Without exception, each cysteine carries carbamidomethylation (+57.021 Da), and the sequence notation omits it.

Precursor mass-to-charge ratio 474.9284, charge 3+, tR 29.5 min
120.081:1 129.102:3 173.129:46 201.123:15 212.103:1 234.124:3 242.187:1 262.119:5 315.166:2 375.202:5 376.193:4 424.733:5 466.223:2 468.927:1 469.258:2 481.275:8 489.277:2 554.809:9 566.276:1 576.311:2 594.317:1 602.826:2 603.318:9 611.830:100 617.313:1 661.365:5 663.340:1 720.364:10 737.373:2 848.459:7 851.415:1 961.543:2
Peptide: TVNFIKGSSLNSR
Probability correct: 99%
Mods: none | Theoretical neutral mass: 1421.7627 Da | Explained intensity: 95% | Bond coverage: 10 of 12 | Neutral mass: 1421.763 Da | Order not fixed by the main ion series: N11-R13
Peak annotations:
376.19 → y3
489.28 → y4
576.31 → y5
663.34 → y6
720.36 → y7
848.46 → y8
424.73 → y8++
961.54 → y9
481.28 → y9++
554.81 → y10++
611.83 → y11++
661.37 → y12++
201.12 → b2
315.17 → b3
602.83 → y11-H2O++
603.32 → y11-NH3++
173.13 → a2
468.93 → p-H2O+++
234.12 → NF-CO internal
242.19 → IK internal
262.12 → NF internal
375.20 → NFI internal
120.08 → imm. F
469.26 → p-H2O+++ 13C

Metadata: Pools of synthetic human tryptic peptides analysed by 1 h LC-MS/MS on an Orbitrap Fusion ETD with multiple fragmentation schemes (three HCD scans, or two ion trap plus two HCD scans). Conditions of this sample: run type: standard. Fragmentation = HCD. These are synthetic peptides, not a digest.